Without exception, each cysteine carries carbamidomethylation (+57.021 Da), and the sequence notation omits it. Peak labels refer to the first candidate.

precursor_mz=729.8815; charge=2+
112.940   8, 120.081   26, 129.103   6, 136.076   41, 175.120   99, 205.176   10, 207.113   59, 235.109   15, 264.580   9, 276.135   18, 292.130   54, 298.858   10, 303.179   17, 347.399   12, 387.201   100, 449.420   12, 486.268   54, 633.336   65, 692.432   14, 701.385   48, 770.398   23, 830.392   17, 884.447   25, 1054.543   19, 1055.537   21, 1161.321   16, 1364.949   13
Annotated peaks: 175.120 [y(1) +R], 387.201 [y(3) +PD], 486.268 [y(4) +V], 633.336 [y(5) +F], 770.398 [y(6) +H], 884.447 [y(7) +N], 1054.543 [y(9) +GL], 235.109 [b(2) +AY], 292.130 [b(3) +G], 1055.537 [b(10)-NH3], 207.113 [a(2)], 120.081 [imm(F)], 136.076 [imm(Y)]
Putative peptide: AYGLGLNHFVPDR [secure]
PTMs: none
Precursor mass error: +4.7 ppm
Source protein: Retinoid isomerohydrolase (RPE65, Q16518)
Location: 434-446
Protein's organism: Homo sapiens

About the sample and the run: The sample was sourced from Homo sapiens. The peptide ions were fragmented by HCD.